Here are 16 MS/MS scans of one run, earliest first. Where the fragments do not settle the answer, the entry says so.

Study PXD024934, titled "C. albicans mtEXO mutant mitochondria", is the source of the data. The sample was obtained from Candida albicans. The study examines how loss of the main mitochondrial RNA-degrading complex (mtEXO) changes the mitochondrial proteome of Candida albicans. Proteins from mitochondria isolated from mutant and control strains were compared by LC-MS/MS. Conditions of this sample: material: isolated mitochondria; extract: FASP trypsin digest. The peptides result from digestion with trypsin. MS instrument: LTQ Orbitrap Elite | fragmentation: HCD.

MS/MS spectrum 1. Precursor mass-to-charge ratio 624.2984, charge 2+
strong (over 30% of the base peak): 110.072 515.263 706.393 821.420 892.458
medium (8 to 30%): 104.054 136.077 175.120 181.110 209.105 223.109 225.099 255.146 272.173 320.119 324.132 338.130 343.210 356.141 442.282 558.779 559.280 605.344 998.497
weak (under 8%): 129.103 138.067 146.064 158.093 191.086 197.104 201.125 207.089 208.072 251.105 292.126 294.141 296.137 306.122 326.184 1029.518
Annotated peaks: {"imm. M": 104.054, "imm. H": 110.072, "imm. Y": 136.077, "y1-NH3": 158.093, "y1": 175.120, "internal HA-CO": 181.110, "a2": 191.086, "internal SH-CO": 197.104, "internal SH-H2O": 207.089, "internal HA": 209.105, "internal SH": 225.099, "y2-NH3": 255.146, "y2": 272.173, "internal SHA": 296.137, "internal HAD": 324.132, "y3-NH3": 326.184, "b3-H2O": 338.130, "y3": 343.210, "b3": 356.141, "y4": 442.282, "y9^2+": 515.263, "y10^2+": 558.779, "y10^2+ isotope": 559.280, "y5": 605.344, "y6": 706.393, "y7": 821.420, "y8": 892.458, "y9": 1029.518}
Best hit: MSHADTYVAPR
Confidence: 99%
Precursor error: +4.6 ppm

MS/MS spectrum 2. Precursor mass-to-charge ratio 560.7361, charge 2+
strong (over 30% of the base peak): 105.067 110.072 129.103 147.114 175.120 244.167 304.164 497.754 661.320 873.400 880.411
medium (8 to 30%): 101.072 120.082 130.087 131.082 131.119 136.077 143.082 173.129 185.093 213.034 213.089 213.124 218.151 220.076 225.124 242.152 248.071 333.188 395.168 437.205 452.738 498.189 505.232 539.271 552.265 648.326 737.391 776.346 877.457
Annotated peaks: {"y1": 175.120, "a2": 220.076, "b2": 248.071, "y2": 304.164, "y7^2+": 437.205, "y5": 661.320, "y6": 776.346, "y7": 873.400}
Best hit: SC(cam)PDIEDER
Confidence: 99%
Precursor error: +6.6 ppm

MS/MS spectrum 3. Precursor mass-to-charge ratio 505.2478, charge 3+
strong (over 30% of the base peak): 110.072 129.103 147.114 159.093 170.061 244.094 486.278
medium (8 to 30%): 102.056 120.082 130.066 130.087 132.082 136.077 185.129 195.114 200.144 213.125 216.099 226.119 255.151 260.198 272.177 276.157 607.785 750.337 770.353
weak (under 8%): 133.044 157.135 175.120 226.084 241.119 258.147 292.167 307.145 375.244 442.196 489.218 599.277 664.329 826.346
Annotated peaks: {"imm. E": 102.056, "imm. H": 110.072, "y1-H2O": 129.103, "y1-NH3": 130.087, "imm. C(cam)": 133.044, "y1": 147.114, "imm. W": 159.093, "a2": 272.177, "b3-H2O": 442.196, "y10-NH3^2+": 599.277, "y10^2+": 607.785, "y11^2+": 664.329}
Best hit: WLC(cam)DAHNEVNKK
Confidence: 90%
Precursor error: +4.8 ppm

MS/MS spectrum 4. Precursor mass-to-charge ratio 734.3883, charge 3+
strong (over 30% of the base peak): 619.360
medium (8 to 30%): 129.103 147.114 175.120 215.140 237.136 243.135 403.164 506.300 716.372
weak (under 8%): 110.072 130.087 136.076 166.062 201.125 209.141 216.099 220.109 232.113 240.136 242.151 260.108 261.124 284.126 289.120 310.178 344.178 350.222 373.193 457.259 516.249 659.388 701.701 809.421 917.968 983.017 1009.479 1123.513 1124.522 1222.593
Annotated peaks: {"imm. H": 110.072, "y1-H2O": 129.103, "y1-NH3": 130.087, "imm. Y": 136.076, "y1": 147.114, "a2": 209.141, "b2": 237.136, "b3": 350.222, "y15-NH3^2+": 917.968, "y16^2+": 983.017}
Best hit: VHIQAEEEKKEYIQSLEK
Confidence: 60%

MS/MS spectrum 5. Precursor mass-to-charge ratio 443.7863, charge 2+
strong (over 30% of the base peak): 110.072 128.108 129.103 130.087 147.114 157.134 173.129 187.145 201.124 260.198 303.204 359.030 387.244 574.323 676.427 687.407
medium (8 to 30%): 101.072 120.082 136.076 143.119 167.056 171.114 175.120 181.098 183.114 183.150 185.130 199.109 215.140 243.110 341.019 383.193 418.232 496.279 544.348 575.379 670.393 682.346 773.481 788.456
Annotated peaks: {"y1-H2O": 129.103, "y1-NH3": 130.087, "y1": 147.114, "a2": 183.150, "y2": 260.198, "y7^2+": 387.244, "b5-H2O": 496.279, "y5": 575.379, "y6": 676.427, "y7": 773.481}
Best hit: LPTTTIIK
Confidence: 99%
Precursor error: +5.1 ppm
Probably mixed in: VTLGVDGVK, 2+, precursor 444.27. Ions: b2 201.124, y3 303.204, y4 418.232, y6 574.323, y7 687.407, y8 788.456

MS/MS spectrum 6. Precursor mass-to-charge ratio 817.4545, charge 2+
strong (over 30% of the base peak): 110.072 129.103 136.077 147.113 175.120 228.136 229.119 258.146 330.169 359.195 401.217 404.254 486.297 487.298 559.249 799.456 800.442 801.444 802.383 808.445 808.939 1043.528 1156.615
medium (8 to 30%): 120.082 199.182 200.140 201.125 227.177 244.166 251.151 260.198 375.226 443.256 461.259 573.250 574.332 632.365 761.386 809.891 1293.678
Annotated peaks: {"imm. H": 110.072, "imm. Y": 136.077, "y1": 175.120, "internal IL-CO": 199.182, "a2": 200.140, "internal IL": 227.177, "b2": 228.136, "internal LH": 251.151, "y3": 401.217, "b5-NH3": 574.332, "y6": 802.383, "parent-H2O^2+": 808.445, "parent-NH3^2+": 808.939, "y8": 1043.528, "y9": 1156.615, "y10": 1293.678}
Best hit: QVLHILQTHYPER
Confidence: 90%
Precursor error: +12.7 ppm

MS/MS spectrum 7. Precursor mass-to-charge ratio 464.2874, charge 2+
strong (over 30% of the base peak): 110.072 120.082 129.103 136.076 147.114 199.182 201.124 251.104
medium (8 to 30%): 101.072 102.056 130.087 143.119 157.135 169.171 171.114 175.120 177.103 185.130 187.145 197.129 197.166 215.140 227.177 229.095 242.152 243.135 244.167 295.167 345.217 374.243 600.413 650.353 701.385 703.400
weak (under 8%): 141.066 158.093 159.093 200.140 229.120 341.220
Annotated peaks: {"imm. Q": 101.072, "y1-H2O": 129.103, "y1-NH3": 130.087, "y1": 147.114, "b2": 229.095, "y4^2+": 244.167, "y5": 600.413}
Best hit: NNVLQIVK
Confidence: 90%
Precursor error: +5.7 ppm

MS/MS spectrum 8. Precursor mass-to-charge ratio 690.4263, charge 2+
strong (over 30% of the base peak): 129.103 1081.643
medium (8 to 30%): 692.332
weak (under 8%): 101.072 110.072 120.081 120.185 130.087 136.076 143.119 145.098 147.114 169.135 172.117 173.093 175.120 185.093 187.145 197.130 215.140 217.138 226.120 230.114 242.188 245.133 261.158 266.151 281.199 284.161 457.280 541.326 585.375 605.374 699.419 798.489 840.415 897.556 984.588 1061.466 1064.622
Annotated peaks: {"a2": 143.119, "y1": 175.120, "internal PSV-H2O": 266.151, "b3-H2O": 281.199, "internal PSV": 284.161, "y10^2+": 541.326, "y5": 585.375, "y11^2+": 605.374, "y6": 699.419, "y7": 798.489, "y8": 897.556, "y9": 984.588, "y10-NH3": 1064.622, "y10": 1081.643}
Best hit: GLKPSVVNPVTLR
Confidence: 99%
Precursor error: +6.1 ppm

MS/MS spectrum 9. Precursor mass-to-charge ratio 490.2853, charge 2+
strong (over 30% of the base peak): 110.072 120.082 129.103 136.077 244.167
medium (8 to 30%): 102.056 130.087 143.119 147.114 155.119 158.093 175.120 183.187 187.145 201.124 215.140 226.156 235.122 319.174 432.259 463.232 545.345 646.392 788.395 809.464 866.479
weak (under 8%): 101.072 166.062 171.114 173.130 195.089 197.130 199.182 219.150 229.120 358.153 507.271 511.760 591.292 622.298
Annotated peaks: {"imm. Y": 136.077, "a2": 143.119, "y1-NH3": 158.093, "b2": 171.114, "y1": 175.120, "y3": 319.174, "y4": 432.259, "y5": 545.345, "y6": 646.392, "y7": 809.464, "y8": 866.479}
Best hit: LGYTLLSGR
Confidence: 99%
Precursor error: +6.3 ppm

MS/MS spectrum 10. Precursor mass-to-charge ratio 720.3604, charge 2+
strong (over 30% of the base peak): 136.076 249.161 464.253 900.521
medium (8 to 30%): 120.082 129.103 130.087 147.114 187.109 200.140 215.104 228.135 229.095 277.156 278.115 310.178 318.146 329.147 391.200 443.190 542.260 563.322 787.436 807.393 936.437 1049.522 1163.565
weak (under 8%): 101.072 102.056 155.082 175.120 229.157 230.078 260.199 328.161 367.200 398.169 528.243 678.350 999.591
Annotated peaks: {"imm. E": 102.056, "y1-H2O": 129.103, "y1-NH3": 130.087, "imm. Y": 136.076, "y1": 147.114, "internal PG": 155.082, "internal DV-CO": 187.109, "internal NL-CO": 200.140, "internal DV": 215.104, "internal NL": 228.135, "a2": 249.161, "b2": 277.156, "internal YN": 278.115, "y2": 310.178, "internal PGY": 318.146, "y3": 367.200, "b3": 391.200, "y4": 464.253, "y5": 563.322, "y6": 678.350, "y7": 807.393, "y8": 936.437, "y9": 1049.522, "y10": 1163.565}
Best hit: IYNLEEDVPGYK
Confidence: 99%
Precursor error: +5.7 ppm

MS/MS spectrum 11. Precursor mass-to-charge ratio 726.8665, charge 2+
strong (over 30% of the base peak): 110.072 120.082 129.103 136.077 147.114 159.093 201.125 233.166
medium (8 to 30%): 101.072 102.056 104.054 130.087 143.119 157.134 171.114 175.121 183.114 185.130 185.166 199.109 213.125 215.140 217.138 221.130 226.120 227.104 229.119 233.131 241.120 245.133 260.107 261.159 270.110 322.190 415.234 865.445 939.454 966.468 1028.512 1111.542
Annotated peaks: {"imm. E": 102.056, "imm. F": 120.082, "y1-H2O": 129.103, "y1-NH3": 130.087, "imm. Y": 136.077, "y1": 147.114, "imm. W": 159.093, "a2": 233.166, "b2": 261.159, "y7": 966.468}
Best hit: FLPEYWENINK
Confidence: 90%
Precursor error: +6.8 ppm

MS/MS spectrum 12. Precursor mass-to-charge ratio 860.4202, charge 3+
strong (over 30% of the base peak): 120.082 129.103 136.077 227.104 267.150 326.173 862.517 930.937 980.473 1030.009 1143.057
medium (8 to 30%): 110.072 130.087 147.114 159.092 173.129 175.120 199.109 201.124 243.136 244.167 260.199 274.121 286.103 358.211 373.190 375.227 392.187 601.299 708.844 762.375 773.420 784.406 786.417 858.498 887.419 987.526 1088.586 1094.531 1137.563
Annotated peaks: {"imm. F": 120.082, "y1": 175.120, "a2": 267.150, "internal PEV": 326.173, "y12^2+": 708.844, "y20^3+": 762.375, "y7": 786.417, "y15^2+": 887.419, "y16^2+": 930.937, "y17^2+": 980.473, "y18^2+": 1030.009, "y19^2+": 1094.531, "y20^2+": 1143.057}
Best hit: FFPEVVSLEDTREEDNISPAER
Confidence: 90%
Precursor error: +7.8 ppm

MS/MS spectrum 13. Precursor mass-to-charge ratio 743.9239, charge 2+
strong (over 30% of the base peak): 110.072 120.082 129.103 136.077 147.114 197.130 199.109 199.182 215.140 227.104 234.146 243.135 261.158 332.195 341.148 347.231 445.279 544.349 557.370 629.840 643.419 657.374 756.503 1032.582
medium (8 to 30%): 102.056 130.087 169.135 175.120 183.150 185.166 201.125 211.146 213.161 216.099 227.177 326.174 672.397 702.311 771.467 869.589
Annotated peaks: {"a1": 102.056, "y1-H2O": 129.103, "y1-NH3": 130.087, "y1": 147.114, "a2": 215.140, "b2": 243.135, "y2": 261.158, "b3-H2O": 326.174, "y3": 332.195, "y4": 445.279, "y5": 544.349, "y6": 643.419, "y7": 756.503, "y8": 869.589}
Best hit: ELTNC(cam)LLVVLANK
Confidence: 99%
Precursor error: +7.2 ppm
Probably mixed in: LLPENFVDPILSK, 2+, precursor 742.92. Ions: b2 227.177, y2 234.146, y3 347.231, y5 557.370, y6 672.397, y7 771.467, y9 1032.582

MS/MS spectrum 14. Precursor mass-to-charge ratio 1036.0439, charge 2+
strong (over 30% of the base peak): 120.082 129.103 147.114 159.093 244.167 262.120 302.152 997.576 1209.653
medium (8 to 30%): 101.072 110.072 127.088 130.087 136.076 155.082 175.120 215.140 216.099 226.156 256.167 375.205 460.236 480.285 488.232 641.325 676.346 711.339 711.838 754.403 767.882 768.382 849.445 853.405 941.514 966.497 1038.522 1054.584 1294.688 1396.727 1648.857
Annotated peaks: {"imm. Q": 101.072, "imm. F": 120.082, "internal PG-CO": 127.088, "y1-H2O": 129.103, "y1-NH3": 130.087, "y1": 147.114, "internal PG": 155.082, "imm. W": 159.093, "internal TL": 215.140, "y2-H2O": 226.156, "y2": 244.167, "b2": 262.120, "internal PGF": 302.152, "b3": 375.205, "internal PGFW": 488.232, "internal PSTLNQ": 641.325, "b6": 676.346, "y9": 997.576, "y11": 1209.653}
Best hit: FNLPGFWPDPSTLNQIPK
Confidence: 90%
Precursor error: +7.6 ppm

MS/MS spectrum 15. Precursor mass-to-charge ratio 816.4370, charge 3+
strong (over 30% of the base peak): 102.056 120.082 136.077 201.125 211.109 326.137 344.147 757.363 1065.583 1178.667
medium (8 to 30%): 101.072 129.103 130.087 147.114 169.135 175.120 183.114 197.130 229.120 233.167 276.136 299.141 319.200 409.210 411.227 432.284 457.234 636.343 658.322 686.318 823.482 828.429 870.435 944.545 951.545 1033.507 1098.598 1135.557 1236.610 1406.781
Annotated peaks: {"imm. E": 102.056, "imm. F": 120.082, "y1": 175.120, "a2": 233.167, "b8-H2O": 951.545, "b9": 1098.598, "y9": 1135.557, "y10": 1236.610}
Best hit: FLLRPINDEITDDDLELFLR
Confidence: 60%

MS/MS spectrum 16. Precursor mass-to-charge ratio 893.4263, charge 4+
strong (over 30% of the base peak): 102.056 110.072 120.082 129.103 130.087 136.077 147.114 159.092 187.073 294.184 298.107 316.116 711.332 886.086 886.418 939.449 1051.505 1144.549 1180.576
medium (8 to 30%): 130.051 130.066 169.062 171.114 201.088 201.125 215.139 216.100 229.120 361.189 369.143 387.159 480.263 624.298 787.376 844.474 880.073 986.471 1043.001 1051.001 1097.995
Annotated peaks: {"imm. E": 102.056, "imm. F": 120.082, "y1-H2O": 129.103, "y2-NH3^2+": 130.066, "y1-NH3": 130.087, "imm. Y": 136.077, "y1": 147.114, "b3": 361.189, "y5": 624.298, "y6": 711.332, "y8": 939.449, "b10": 1144.549}
Best hit: VFNVNNNDNIDTIDSGLQEVTDTIDISYNAEK
Confidence: 60%